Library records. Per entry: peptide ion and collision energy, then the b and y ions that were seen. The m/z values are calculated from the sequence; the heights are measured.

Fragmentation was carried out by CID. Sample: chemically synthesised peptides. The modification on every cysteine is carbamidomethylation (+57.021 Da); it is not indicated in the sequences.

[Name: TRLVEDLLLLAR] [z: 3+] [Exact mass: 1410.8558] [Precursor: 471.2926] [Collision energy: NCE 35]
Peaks
175.119 , 130 "y(1)"
186.124 , 20 "b(3)²⁺"
236.666 , 150 "y(4)²⁺"
246.156 , 430 "y(2)"
258.156 , 10 "b(2)"
293.208 , 200 "y(5)²⁺"
300.179 , 30 "b(5)²⁺"
349.750 , 20 "y(6)²⁺"
357.693 , 220 "b(6)²⁺"
359.240 , 949 "y(3)"
371.240 , 30 "b(3)"
407.263 , 90 "y(7)²⁺"
414.235 , 549 "b(7)²⁺"
527.319 , 709 "b(9)²⁺"
577.861 , 10 "y(10)²⁺"
583.861 , 699 "b(10)²⁺"
585.408 , 999 "y(5)"
599.351 , 80 "b(5)"
619.379 , 140 "b(11)²⁺"
698.492 , 20 "y(6)"
714.378 , 120 "b(6)"
813.519 , 10 "y(7)"
827.462 , 300 "b(7)"
940.546 , 170 "b(8)"
942.562 , 10 "y(8)"
1053.630 , 30 "b(9)"

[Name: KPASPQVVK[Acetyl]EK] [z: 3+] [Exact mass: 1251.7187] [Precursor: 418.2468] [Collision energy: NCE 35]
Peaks
147.113 , 30 "y(1)"
223.634 , 10 "y(3)²⁺"
226.155 , 100 "b(2)"
241.142 , 20 "b(5)²⁺"
273.168 , 470 "y(4)²⁺"
276.155 , 90 "y(2)"
297.192 , 50 "b(3)"
305.171 , 799 "b(6)²⁺"
322.703 , 190 "y(5)²⁺"
354.706 , 639 "b(7)²⁺"
384.224 , 190 "b(4)"
386.732 , 40 "y(6)²⁺"
404.240 , 390 "b(8)²⁺"
435.258 , 70 "y(7)²⁺"
446.261 , 480 "y(3)"
478.774 , 40 "y(8)²⁺"
481.277 , 60 "b(5)"
489.293 , 110 "b(9)²⁺"
514.293 , 20 "y(9)²⁺"
545.329 , 999 "y(4)"
553.814 , 50 "b(10)²⁺"
562.819 , 30 "y(10)²⁺"
609.336 , 280 "b(6)"
644.398 , 639 "y(5)"
708.404 , 230 "b(7)"

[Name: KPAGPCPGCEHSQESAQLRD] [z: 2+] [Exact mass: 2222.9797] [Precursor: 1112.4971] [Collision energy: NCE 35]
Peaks
403.230 , 20 "y(3)"
602.326 , 10 "y(5)"
611.297 , 40 "b(6)"
689.358 , 190 "y(6)"
730.315 , 10 "y(12)²⁺"
807.352 , 250 "y(14)²⁺"
811.838 , 20 "b(15)²⁺"
818.400 , 40 "y(7)"
887.368 , 80 "y(15)²⁺"
925.402 , 40 "b(9)"
935.894 , 140 "y(16)²⁺"
946.459 , 110 "y(8)"
964.405 , 999 "y(17)²⁺"
967.928 , 70 "b(18)²⁺"
999.923 , 549 "y(18)²⁺"
1033.491 , 250 "y(9)"
1045.978 , 380 "b(19)²⁺"
1048.450 , 679 "y(19)²⁺"
1054.444 , 450 "b(10)"
1170.550 , 150 "y(10)"
1191.503 , 50 "b(11)"
1278.535 , 100 "b(12)"
1299.592 , 50 "y(11)"
1406.594 , 30 "b(13)"
1459.623 , 20 "y(12)"
1516.645 , 30 "y(13)"
1535.637 , 60 "b(14)"
1613.697 , 340 "y(14)"
1622.669 , 40 "b(15)"
1693.706 , 50 "b(16)"
1773.728 , 20 "y(15)"
1927.802 , 20 "y(17)"
1998.839 , 60 "y(18)"

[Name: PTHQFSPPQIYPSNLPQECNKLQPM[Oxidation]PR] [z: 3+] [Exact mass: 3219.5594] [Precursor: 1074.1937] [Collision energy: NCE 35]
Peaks
464.225 , 30 "b(4)"
500.274 , 10 "y(8)²⁺"
516.260 , 60 "y(4)"
567.291 , 20 "b(10)²⁺"
580.289 , 20 "y(9)²⁺"
611.294 , 70 "b(5)"
644.318 , 30 "y(5)"
644.810 , 10 "y(10)²⁺"
648.822 , 10 "b(11)²⁺"
698.326 , 190 "b(6)"
757.403 , 140 "y(6)"
795.378 , 10 "b(7)"
797.886 , 20 "b(14)²⁺"
854.428 , 30 "b(15)²⁺"
870.930 , 20 "y(14)²⁺"
885.497 , 20 "y(7)"
914.446 , 20 "y(15)²⁺"
962.972 , 300 "y(16)²⁺"
999.540 , 20 "y(8)"
1020.490 , 40 "b(9)"
1031.505 , 130 "b(18)²⁺"
1044.504 , 200 "y(17)²⁺"
1101.046 , 30 "y(18)²⁺"
1133.574 , 80 "b(10)"
1159.571 , 20 "y(9)"
1168.542 , 20 "b(20)²⁺"
1213.601 , 80 "y(20)²⁺"
1232.589 , 20 "b(21)²⁺"
1262.128 , 999 "y(21)²⁺"
1288.614 , 40 "y(10)"
1296.637 , 150 "b(11)"
1305.644 , 400 "y(22)²⁺"
1353.161 , 80 "b(23)²⁺"
1379.178 , 280 "y(23)²⁺"
1443.207 , 120 "y(24)²⁺"
1513.725 , 90 "y(12)"
1707.849 , 30 "b(15)"
1924.937 , 30 "y(16)"

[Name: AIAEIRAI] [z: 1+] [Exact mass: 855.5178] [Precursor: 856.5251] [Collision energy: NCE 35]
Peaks
256.166 , 20 "b(3)"
359.240 , 120 "y(3)"
385.208 , 160 "b(4)"
472.324 , 999 "y(4)"
498.292 , 60 "b(5)"
601.367 , 20 "y(5)"
654.393 , 629 "b(6)"
672.404 , 100 "y(6)"
725.430 , 290 "b(7)"
785.488 , 30 "y(7)"

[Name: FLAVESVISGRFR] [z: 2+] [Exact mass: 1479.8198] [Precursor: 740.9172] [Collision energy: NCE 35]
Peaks
261.160 , 320 "b(2)"
322.187 , 130 "y(2)"
332.197 , 380 "b(3)"
368.217 , 30 "y(6)²⁺"
417.751 , 50 "y(7)²⁺"
431.265 , 80 "b(4)"
461.267 , 999 "y(8)²⁺"
478.288 , 40 "y(3)"
525.788 , 60 "y(9)²⁺"
535.310 , 120 "y(4)"
560.308 , 90 "b(5)"
575.322 , 160 "y(10)²⁺"
580.327 , 50 "b(11)²⁺"
610.841 , 460 "y(11)²⁺"
622.342 , 300 "y(5)"
647.340 , 60 "b(6)"
653.861 , 20 "b(12)²⁺"
667.383 , 200 "y(12)²⁺"
735.426 , 110 "y(6)"
834.494 , 150 "y(7)"
859.492 , 40 "b(8)"
921.526 , 410 "y(8)"
946.524 , 10 "b(9)"
1003.546 , 20 "b(10)"
1050.569 , 270 "y(9)"
1149.637 , 90 "y(10)"
1159.647 , 260 "b(11)"
1220.675 , 130 "y(11)"
1306.715 , 270 "b(12)"

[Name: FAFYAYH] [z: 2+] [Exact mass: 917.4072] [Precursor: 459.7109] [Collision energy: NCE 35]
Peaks
156.077 , 20 "y(1)"
219.113 , 410 "b(2)"
277.124 , 10 "y(4)²⁺"
319.140 , 30 "y(2)"
350.658 , 130 "y(5)²⁺"
366.181 , 130 "b(3)"
390.177 , 110 "y(3)"
529.245 , 30 "b(4)"
553.241 , 310 "y(4)"
600.282 , 20 "b(5)"
700.309 , 999 "y(5)"
771.346 , 70 "y(6)"

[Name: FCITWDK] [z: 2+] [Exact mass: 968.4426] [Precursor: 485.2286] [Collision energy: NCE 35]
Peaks
262.140 , 30 "y(2)"
308.106 , 440 "b(2)"
421.190 , 90 "b(3)"
448.219 , 60 "y(3)"
522.238 , 30 "b(4)"
549.267 , 330 "y(4)"
662.351 , 999 "y(5)"
822.381 , 100 "y(6)"
823.344 , 60 "b(6)"

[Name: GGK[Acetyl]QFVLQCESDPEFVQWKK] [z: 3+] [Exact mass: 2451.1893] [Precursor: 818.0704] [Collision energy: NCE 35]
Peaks
285.156 , 210 "b(3)"
413.214 , 60 "b(4)"
418.245 , 20 "y(6)²⁺"
461.287 , 40 "y(3)"
531.293 , 360 "y(8)²⁺"
560.283 , 110 "b(5)"
588.806 , 20 "y(9)²⁺"
589.346 , 110 "y(4)"
632.322 , 50 "y(10)²⁺"
659.351 , 160 "b(6)"
688.414 , 50 "y(5)"
696.843 , 60 "y(11)²⁺"
744.843 , 40 "b(13)²⁺"
772.435 , 100 "b(7)"
776.859 , 230 "y(12)²⁺"
809.364 , 170 "b(14)²⁺"
835.482 , 40 "y(6)"
840.888 , 210 "y(13)²⁺"
882.898 , 20 "b(15)²⁺"
897.430 , 749 "y(14)²⁺"
900.494 , 60 "b(8)"
932.433 , 30 "b(16)²⁺"
946.964 , 669 "y(15)²⁺"
964.525 , 20 "y(7)"
1020.498 , 999 "y(16)²⁺"
1060.524 , 20 "b(9)"
1061.578 , 150 "y(8)"
1084.528 , 999 "y(17)²⁺"
1089.502 , 30 "b(18)²⁺"
1176.605 , 10 "y(9)"
1189.567 , 20 "b(10)"
1263.637 , 10 "y(10)"
1276.599 , 10 "b(11)"
1391.626 , 50 "b(12)"
1392.679 , 80 "y(11)"

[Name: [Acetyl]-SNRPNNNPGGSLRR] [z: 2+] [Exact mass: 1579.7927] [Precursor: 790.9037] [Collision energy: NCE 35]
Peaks
371.720 , 20 "y(7)²⁺"
400.194 , 110 "b(3)"
444.304 , 10 "y(3)"
497.247 , 20 "b(4)"
525.739 , 20 "b(10)²⁺"
569.255 , 20 "b(11)²⁺"
591.310 , 40 "y(11)²⁺"
611.290 , 60 "b(5)"
645.379 , 10 "y(6)"
669.361 , 110 "y(12)²⁺"
703.848 , 999 "b(13)²⁺"
725.333 , 140 "b(6)"
726.382 , 90 "y(13)²⁺"
742.432 , 220 "y(7)"
839.375 , 250 "b(7)"
856.475 , 40 "y(8)"
936.428 , 10 "b(8)"
970.518 , 30 "y(9)"
993.450 , 30 "b(9)"
1050.471 , 40 "b(10)"
1137.503 , 30 "b(11)"
1181.613 , 60 "y(11)"
1250.587 , 60 "b(12)"
1406.688 , 839 "b(13)"

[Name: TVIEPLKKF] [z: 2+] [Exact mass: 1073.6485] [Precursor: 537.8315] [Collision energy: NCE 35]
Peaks
166.086 , 80 "y(1)"
201.123 , 260 "b(2)"
294.181 , 120 "y(2)"
314.207 , 120 "b(3)"
316.710 , 10 "y(5)²⁺"
391.245 , 170 "b(7)²⁺"
422.276 , 140 "y(3)"
437.773 , 999 "y(7)²⁺"
443.250 , 130 "b(4)"
455.292 , 210 "b(8)²⁺"
487.308 , 140 "y(8)²⁺"
632.413 , 759 "y(5)"
653.387 , 50 "b(6)"
761.456 , 300 "y(6)"
781.482 , 50 "b(7)"
874.540 , 799 "y(7)"
909.577 , 120 "b(8)"